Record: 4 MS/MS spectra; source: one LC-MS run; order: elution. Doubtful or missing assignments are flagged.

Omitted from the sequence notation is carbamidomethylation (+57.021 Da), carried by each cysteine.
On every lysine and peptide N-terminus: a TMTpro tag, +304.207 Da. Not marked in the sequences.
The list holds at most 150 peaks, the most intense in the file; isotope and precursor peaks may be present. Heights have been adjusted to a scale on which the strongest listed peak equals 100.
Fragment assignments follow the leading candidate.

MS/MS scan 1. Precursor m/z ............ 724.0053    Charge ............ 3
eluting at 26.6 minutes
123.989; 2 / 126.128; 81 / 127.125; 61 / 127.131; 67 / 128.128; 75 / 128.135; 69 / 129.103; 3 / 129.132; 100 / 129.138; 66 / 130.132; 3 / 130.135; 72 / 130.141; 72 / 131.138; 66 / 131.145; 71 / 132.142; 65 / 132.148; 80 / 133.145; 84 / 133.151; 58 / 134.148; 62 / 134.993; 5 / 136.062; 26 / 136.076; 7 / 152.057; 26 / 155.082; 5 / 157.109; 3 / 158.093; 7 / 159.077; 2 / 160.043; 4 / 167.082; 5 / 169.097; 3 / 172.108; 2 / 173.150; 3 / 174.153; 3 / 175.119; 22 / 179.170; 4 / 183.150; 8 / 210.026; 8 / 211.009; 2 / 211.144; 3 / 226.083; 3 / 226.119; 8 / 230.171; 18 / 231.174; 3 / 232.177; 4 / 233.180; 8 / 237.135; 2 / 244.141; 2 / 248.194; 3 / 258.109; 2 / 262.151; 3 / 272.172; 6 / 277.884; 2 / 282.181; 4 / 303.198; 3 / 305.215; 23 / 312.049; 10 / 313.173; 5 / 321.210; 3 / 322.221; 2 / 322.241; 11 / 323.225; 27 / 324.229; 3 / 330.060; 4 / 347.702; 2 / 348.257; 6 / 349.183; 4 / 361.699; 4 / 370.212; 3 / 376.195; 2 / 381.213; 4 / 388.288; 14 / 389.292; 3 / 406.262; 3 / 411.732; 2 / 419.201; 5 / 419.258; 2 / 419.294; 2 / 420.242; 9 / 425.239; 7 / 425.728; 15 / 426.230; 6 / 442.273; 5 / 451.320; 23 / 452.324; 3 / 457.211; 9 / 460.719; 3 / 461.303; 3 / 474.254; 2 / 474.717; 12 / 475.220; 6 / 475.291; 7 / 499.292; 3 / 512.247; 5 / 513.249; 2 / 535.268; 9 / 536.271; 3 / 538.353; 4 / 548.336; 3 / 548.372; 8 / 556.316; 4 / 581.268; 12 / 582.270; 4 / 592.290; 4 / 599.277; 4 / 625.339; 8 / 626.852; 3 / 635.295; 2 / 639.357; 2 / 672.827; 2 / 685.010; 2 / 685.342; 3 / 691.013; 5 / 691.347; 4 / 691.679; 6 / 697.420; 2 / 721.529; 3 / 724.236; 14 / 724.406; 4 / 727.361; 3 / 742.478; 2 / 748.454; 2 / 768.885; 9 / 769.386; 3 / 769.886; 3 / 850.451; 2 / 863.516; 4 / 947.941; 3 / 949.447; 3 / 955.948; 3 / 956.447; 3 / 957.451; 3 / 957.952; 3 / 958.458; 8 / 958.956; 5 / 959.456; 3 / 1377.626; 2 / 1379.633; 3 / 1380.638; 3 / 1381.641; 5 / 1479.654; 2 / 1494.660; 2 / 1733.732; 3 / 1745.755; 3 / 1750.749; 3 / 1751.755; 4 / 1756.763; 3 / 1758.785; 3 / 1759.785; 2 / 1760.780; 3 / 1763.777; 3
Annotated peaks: 126.128: reporter ion, 127.125: reporter ion, 127.131: reporter ion, 128.128: reporter ion, 128.135: reporter ion, 129.132: reporter ion, 129.138: reporter ion, 130.132: reporter ion, 130.135: reporter ion, 130.141: reporter ion, 131.138: reporter ion, 131.145: reporter ion, 132.142: reporter ion, 132.148: reporter ion, 133.145: reporter ion, 133.151: reporter ion, 134.148: reporter ion, 136.076: Imm-Y, 157.109: y1-H2O, 158.093: y1-NH3, 175.119: y1, 244.141: y2-H2O, 262.151: y2, 305.215: whole tag, 349.183: y3, 420.242: b1, 512.247: y4, 513.249: y4 iso1, 535.268: b2, 536.271: b2 iso1, 581.268: y5-H2O, 582.270: y5-H2O iso1, 592.290: b3, 599.277: y5, 691.013: prec-H3PO4+++, 691.347: prec-H3PO4+++ iso1, 691.679: prec-H3PO4+++ iso2, 768.885: y11-H3PO4++, 769.386: y11-H3PO4++ iso1, 769.886: y11-H3PO4++ iso2
Candidate: DDGYS[+79.9663]TKDSYSSR isolated at M+1 65%; alternatively DDGYSTKDS[+79.9663]YSSR isolated at M+1 10%; alternatively DDGYST[+79.9663]KDSYSSR isolated at M+1 10%; alternatively DDGY[+79.9663]STKDSYSSR isolated at M+1 5%

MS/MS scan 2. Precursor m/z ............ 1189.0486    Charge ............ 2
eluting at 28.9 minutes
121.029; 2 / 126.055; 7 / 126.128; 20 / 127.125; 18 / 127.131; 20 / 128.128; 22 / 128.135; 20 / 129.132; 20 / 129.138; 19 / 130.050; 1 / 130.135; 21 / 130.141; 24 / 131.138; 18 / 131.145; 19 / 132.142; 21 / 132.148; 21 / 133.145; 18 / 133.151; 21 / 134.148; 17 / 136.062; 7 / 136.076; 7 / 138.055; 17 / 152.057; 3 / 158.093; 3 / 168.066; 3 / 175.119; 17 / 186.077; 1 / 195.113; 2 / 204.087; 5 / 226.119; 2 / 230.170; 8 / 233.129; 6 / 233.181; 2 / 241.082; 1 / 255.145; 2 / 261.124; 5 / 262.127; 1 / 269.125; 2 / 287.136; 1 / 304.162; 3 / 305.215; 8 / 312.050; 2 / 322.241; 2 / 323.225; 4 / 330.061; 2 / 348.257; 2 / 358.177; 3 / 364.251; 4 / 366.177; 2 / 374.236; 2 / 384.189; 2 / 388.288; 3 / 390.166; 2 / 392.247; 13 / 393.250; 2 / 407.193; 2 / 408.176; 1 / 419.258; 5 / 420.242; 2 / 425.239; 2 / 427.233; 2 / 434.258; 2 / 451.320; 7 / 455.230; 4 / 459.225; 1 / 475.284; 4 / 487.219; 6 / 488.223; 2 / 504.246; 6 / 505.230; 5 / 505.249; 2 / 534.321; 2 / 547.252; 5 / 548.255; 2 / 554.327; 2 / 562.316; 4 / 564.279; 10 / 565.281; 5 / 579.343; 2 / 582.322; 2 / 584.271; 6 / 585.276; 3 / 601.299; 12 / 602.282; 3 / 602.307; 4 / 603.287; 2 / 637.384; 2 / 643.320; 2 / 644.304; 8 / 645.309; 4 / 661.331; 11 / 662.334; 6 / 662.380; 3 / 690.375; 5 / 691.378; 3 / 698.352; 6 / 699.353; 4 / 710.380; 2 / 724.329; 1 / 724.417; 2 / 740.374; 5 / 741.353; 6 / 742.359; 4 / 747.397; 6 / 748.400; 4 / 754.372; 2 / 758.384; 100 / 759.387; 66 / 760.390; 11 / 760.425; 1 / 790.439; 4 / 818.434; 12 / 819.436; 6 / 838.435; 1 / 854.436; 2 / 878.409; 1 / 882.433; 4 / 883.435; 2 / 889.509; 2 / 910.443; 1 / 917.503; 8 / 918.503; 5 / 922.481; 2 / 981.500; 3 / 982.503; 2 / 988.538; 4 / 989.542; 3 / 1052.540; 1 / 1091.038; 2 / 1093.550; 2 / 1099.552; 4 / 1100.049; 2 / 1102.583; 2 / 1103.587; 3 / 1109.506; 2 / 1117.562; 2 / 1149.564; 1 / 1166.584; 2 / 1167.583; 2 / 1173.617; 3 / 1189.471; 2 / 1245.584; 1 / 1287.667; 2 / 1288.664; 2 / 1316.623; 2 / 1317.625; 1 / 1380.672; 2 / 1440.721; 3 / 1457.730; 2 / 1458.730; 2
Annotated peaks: 126.128: reporter ion, 127.125: reporter ion, 127.131: reporter ion, 128.128: reporter ion, 128.135: reporter ion, 129.132: reporter ion, 129.138: reporter ion, 130.135: reporter ion, 130.141: reporter ion, 131.138: reporter ion, 131.145: reporter ion, 132.142: reporter ion, 132.148: reporter ion, 133.145: reporter ion, 133.151: reporter ion, 134.148: reporter ion, 136.076: Imm-Y, 158.093: y1-NH3, 175.119: y1, 195.113: internal-PP, 233.129: internal-PY-CO, 261.124: internal-PY, 262.127: internal-PY iso1, 287.136: y2-NH3, 304.162: y2, 305.215: whole tag, 358.177: internal-PPY, 364.251: a1, 390.166: internal-PYE, 392.247: b1, 393.250: b1 iso1, 455.230: internal-PPPY, 475.284: b2-CH4SO, 487.219: internal-PPYE, 488.223: internal-PPYE iso1, 547.252: y4-NH3, 548.255: y4-NH3 iso1, 562.316: b3-CH4SO, 564.279: y4, 565.281: y4 iso1, 584.271: internal-PPPYE, 585.276: internal-PPPYE iso1, 643.320: y5-H2O, 644.304: y5-NH3, 645.309: y5-NH3 iso1, 661.331: y5, 662.334: y5 iso1, 690.375: b4-CH4SO, 691.378: b4-CH4SO iso1, 740.374: y6-H2O, 741.353: y6-NH3, 742.359: y6-NH3 iso1, 747.397: b5-CH4SO, 748.400: b5-CH4SO iso1, 754.372: b4, 758.384: y6, 759.387: y6 iso1, 760.390: y6 iso2, 818.434: b6-CH4SO, 819.436: b6-CH4SO iso1, 854.436: a6, 882.433: b6, 883.435: b6 iso1, 917.503: b7-CH4SO, 918.503: b7-CH4SO iso1, 981.500: b7, 982.503: b7 iso1, 988.538: b8-CH4SO, 989.542: b8-CH4SO iso1, 1052.540: b8, 1102.583: b9-CH4SO, 1149.564: b9-NH3, 1166.584: b9, 1167.583: b9 iso1, 1173.617: b10-CH4SO, 1287.667: b11-CH4SO, 1288.664: b11-CH4SO iso1
Candidate: SM[+15.9949]SQGAVANANST[+79.9663]PPPYER 80%; alternatively SM[+15.9949]SQGAVANANS[+79.9663]TPPPYER 15%

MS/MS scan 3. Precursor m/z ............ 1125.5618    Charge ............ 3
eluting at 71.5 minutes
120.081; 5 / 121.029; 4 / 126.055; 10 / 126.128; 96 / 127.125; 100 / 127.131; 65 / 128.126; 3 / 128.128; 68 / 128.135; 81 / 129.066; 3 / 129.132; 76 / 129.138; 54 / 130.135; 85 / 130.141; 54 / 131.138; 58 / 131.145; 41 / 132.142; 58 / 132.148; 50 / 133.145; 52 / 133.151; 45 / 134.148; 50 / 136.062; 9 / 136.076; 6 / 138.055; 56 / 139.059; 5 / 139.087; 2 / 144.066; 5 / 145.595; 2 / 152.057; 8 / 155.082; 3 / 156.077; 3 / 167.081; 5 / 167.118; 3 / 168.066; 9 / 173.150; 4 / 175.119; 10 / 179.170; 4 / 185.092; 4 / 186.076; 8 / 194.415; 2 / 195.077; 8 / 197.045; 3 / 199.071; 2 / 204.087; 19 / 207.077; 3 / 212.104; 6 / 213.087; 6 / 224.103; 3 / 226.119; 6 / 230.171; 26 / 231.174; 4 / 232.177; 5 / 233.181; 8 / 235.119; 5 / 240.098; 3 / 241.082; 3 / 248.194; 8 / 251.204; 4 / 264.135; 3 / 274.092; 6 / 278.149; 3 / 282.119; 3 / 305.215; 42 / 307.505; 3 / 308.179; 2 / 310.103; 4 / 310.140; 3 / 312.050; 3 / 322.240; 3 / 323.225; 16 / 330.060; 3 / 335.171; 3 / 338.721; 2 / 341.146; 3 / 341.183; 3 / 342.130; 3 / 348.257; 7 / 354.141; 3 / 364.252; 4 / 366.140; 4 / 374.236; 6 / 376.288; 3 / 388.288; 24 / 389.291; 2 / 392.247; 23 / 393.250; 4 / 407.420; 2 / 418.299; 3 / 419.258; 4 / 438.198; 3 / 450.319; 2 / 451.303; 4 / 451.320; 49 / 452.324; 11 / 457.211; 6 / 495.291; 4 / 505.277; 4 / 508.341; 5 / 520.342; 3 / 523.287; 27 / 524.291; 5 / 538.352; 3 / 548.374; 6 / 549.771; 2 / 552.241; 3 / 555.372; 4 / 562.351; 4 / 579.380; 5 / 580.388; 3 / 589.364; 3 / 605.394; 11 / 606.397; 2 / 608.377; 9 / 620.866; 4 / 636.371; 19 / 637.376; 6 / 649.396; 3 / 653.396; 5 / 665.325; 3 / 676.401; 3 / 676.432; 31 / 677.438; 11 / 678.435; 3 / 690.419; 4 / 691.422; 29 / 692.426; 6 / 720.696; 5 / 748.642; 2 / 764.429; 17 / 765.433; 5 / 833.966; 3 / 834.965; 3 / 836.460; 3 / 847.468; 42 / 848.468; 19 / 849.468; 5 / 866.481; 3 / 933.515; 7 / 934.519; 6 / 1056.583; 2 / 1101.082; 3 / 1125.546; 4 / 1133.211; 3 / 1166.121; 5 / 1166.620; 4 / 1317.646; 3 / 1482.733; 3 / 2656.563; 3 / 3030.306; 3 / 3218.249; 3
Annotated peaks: 126.128: reporter ion, 127.125: reporter ion, 127.131: reporter ion, 128.126: reporter ion, 128.128: reporter ion, 128.135: reporter ion, 129.132: reporter ion, 129.138: reporter ion, 130.135: reporter ion, 130.141: reporter ion, 131.138: reporter ion, 131.145: reporter ion, 132.142: reporter ion, 132.148: reporter ion, 133.145: reporter ion, 133.151: reporter ion, 134.148: reporter ion, 305.215: whole tag, 310.140: internal-PPD, 338.721: y3++, 341.146: internal-PDQ, 364.252: a1, 392.247: b1, 393.250: b1 iso1, 438.198: internal-PPDQ, 451.320: y1, 452.324: y1 iso1, 495.291: a2, 505.277: b2-H2O, 523.287: b2, 524.291: b2 iso1, 552.241: internal-PPDQN, 562.351: y2-NH3, 579.380: y2, 580.388: y2 iso1, 608.377: a3, 636.371: b3, 637.376: b3 iso1, 665.325: internal-PPDQNL, 676.432: y3, 677.438: y3 iso1, 764.429: b4, 765.433: b4 iso1, 836.460: y4, 847.468: b5-H3PO4, 848.468: b5-H3PO4 iso1, 849.468: b5-H3PO4 iso2, 933.515: y5, 934.519: y5 iso1
Candidate: SMLQT[+79.9663]PPDQNLSGSKS[+79.9663]PCPQK isolated at M+2 50%; alternatively SMLQT[+79.9663]PPDQNLS[+79.9663]GSKSPCPQK isolated at M+2 30%; alternatively SMLQT[+79.9663]PPDQNLSGS[+79.9663]KSPCPQK isolated at M+2 15%

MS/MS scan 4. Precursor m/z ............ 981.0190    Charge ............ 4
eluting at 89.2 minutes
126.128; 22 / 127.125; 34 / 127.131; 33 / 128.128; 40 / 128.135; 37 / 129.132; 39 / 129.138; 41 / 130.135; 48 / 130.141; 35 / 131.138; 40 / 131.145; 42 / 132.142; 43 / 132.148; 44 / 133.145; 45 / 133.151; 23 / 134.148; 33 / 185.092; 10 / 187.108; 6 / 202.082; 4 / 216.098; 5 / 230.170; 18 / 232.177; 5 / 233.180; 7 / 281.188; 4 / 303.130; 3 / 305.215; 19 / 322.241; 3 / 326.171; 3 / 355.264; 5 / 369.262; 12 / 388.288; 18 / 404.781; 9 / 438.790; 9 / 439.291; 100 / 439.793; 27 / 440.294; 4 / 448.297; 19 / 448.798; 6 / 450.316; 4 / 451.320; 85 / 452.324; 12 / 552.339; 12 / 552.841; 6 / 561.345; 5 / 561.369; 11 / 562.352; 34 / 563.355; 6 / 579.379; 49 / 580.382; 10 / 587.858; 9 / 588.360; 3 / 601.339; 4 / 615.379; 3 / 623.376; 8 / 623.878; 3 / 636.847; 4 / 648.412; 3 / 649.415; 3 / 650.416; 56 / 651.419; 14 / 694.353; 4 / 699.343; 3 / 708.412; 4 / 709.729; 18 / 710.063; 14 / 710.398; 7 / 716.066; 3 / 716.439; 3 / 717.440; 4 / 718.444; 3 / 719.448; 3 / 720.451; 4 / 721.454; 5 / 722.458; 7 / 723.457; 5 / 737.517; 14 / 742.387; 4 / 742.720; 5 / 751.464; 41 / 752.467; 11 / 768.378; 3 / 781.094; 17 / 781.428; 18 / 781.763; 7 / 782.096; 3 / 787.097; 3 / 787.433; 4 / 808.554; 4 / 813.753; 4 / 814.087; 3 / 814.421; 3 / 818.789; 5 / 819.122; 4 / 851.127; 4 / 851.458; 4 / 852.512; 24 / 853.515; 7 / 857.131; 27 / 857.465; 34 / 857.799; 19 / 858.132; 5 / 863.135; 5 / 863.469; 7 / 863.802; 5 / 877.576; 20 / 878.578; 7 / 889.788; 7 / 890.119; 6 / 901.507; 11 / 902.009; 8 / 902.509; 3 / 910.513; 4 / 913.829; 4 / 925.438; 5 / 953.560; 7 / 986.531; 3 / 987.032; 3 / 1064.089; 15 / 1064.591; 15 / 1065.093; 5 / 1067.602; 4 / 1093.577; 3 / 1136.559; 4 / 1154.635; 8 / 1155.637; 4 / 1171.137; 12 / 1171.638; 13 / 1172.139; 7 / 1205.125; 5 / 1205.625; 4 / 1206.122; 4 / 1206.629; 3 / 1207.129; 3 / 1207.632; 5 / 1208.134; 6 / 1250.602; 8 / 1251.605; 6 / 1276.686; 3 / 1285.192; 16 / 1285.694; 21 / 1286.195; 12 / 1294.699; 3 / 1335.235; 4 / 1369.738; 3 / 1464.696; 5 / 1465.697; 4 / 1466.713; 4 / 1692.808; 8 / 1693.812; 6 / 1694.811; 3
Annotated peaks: 126.128: reporter ion, 127.125: reporter ion, 127.131: reporter ion, 128.128: reporter ion, 128.135: reporter ion, 129.132: reporter ion, 129.138: reporter ion, 130.135: reporter ion, 130.141: reporter ion, 131.138: reporter ion, 131.145: reporter ion, 132.142: reporter ion, 132.148: reporter ion, 133.145: reporter ion, 133.151: reporter ion, 134.148: reporter ion, 305.215: whole tag, 451.320: y1, 452.324: y1 iso1, 561.369: y2-H2O, 562.352: y2-NH3, 563.355: y2-NH3 iso1, 579.379: y2, 580.382: y2 iso1, 650.416: y3, 651.419: y3 iso1, 751.464: y4, 752.467: y4 iso1, 1067.602: b7-H2O
Candidate: GAQLWPQGS[+79.9663]AAEGVPRDRNFLFVGVMTAQK isolated at M+2 25%

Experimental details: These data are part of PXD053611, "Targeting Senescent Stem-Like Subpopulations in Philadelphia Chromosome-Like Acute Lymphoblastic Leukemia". Sample from Mus musculus. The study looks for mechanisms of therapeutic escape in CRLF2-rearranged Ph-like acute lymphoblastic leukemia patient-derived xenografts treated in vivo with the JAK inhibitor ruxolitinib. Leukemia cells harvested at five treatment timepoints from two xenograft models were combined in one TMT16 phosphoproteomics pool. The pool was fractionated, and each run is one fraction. Proteolytic enzyme: trypsin. For these measurements the instrument was Q Exactive HF and fragmentation was done by HCD.